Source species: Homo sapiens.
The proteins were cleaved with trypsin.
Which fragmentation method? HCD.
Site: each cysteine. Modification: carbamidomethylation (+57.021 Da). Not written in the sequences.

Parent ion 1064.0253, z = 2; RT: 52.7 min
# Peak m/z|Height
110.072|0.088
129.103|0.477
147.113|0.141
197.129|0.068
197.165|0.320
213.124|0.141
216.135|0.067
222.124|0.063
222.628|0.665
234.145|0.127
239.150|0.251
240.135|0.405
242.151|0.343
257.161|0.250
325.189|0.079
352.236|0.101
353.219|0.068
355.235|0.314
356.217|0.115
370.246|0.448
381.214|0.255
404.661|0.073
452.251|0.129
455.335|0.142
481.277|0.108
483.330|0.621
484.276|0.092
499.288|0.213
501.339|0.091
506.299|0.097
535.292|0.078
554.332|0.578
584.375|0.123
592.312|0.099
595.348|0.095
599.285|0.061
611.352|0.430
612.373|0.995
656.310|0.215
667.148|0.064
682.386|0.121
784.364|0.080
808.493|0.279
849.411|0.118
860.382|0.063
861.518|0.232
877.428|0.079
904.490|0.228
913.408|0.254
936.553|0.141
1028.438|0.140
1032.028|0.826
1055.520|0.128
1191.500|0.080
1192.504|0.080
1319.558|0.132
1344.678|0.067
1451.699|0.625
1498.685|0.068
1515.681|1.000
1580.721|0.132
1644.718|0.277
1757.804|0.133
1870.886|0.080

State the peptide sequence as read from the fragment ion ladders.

The precursor at m/z 1064.0253 with charge 2+ has a neutral mass of 2126.036 Da.

Starting from water plus a proton (19.018), the y series reads from the C-terminus:
y1 147.113: +128.095 = K
y2 234.145: +87.032 = S
y3 381.214: +147.069 = F
y4 452.251: +71.037 = A
y5 599.285: +147.034 = M(+15.99)
y6 656.310: +57.025 = G
y7 784.364: +128.054 = Q
y8 913.408: +129.044 = E
y9 1028.438: +115.030 = D
y10 1191.500: +163.062 = Y
y11 1319.558: +128.058 = Q
y13 1515.681: +196.123 = possibly P + V (order not shown)
y14 1644.718: +129.037 = E
y15 1757.804: +113.086 = L/I
y16 1870.886: +113.082 = L/I
Gap between the last y ion and the whole peptide (MH+): 256.16 = possibly K + Q (order not shown)

b series, read from the N-terminus, starting from a proton (1.007):
b2 257.161: +256.154 = possibly K + Q (order not shown)
b3 370.246: +113.085 = L/I
b4 483.330: +113.084 = L/I
b5 612.373: +129.043 = E
b7 808.493: +196.120 = possibly P + V (order not shown)
b8 936.553: +128.060 = Q

Partial sequence: [256.154]LLE[196.120]QYDEQGM(+15.99)AFSK. L is written for L/I.

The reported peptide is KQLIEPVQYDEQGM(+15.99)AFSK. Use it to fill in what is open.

Gap 256.154 -> KQ (256.154)
Gap 196.120 -> PV (196.121)
Its calculated mass is 2126.035 Da, and the precursor gives 2126.036.

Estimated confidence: near certain
Peak identities: y1 (147.113) | y2 (234.145) | y3 (381.214) | y4 (452.251) | y5 (599.285) | y6 (656.310) | y7 (784.364) | y8 (913.408) | y9 (1028.438) | y10 (1191.500) | y11 (1319.558) | y13 (1515.681) | y14 (1644.718) | y15 (1757.804) | y16 (1870.886) | b2 (257.161) | b3 (370.246) | b4 (483.330) | b5 (612.373) | b7 (808.493) | b8 (936.553) | y1-18 (129.103) | y2-18 (216.135) | y5-64 (535.292) | y6-64 (592.312) | y8-64 (849.411) | y14-64 (1580.721) | b2-18 (239.150) | b2-17 (240.135) | b3-18 (352.236) | b3-17 (353.219) | b5-17 (595.348) | a4 (455.335) | a5 (584.375) | parent-64^2 (1032.028) | parent-17^2 (1055.520) | internal PV (197.129) | internal QL (242.151) | internal PVQ (325.189) | internal QLI (355.235) | internal LIE (356.217) | internal QLIE (484.276) | y10+i (1192.504)